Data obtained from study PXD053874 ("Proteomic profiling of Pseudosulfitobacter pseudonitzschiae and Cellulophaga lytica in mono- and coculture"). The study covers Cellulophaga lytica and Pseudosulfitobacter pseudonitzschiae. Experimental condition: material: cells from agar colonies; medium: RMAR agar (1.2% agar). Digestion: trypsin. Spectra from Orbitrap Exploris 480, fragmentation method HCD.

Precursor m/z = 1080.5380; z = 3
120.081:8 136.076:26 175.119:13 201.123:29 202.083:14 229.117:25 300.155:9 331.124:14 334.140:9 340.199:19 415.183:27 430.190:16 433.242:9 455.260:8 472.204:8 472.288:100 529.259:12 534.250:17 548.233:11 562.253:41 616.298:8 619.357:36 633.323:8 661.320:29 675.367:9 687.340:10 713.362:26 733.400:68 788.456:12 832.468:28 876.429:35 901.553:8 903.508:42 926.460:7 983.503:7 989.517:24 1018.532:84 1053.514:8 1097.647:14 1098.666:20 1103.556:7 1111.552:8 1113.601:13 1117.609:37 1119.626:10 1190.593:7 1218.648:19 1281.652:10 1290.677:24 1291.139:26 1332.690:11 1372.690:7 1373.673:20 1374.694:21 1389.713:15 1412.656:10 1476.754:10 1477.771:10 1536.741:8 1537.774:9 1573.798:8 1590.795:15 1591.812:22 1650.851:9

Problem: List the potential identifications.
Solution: DIADFVPNKIMEYINSGNTVDAVNFPSIR
How sure: 99%

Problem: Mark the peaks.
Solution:
- F immonium, 120.081
- Y immonium, 136.076
- y1, 175.119
- a2, 201.123
- b2, 229.117
- b3, 300.155
- int(ADF), 334.140
- int(PNK), 340.199
- b4, 415.183
- y4-17, 455.260
- y4, 472.288
- b5, 562.253
- y5, 619.357
- a6, 633.323
- b6, 661.320
- b12(2+), 687.340
- int(PNKIME), 713.362
- y6, 733.400
- y7, 832.468
- y8, 903.508
- y9, 1018.532
- b20(2+), 1111.552
- b10, 1113.601
- y10, 1117.609
- y11, 1218.648
- y12, 1332.690
- y13-17, 1372.690
- b12, 1373.673
- y13, 1389.713
- y14, 1476.754
- b13, 1536.741
- y15, 1590.795
- y15 iso1, 1591.812
Apparently also in the isolation window: SNEVVISPLNEDLITLDSSDPVILIEGQTK (3+), giving b2 202.083, b3 331.124, y4 433.242, b5 529.259, y6 675.367, y7 788.456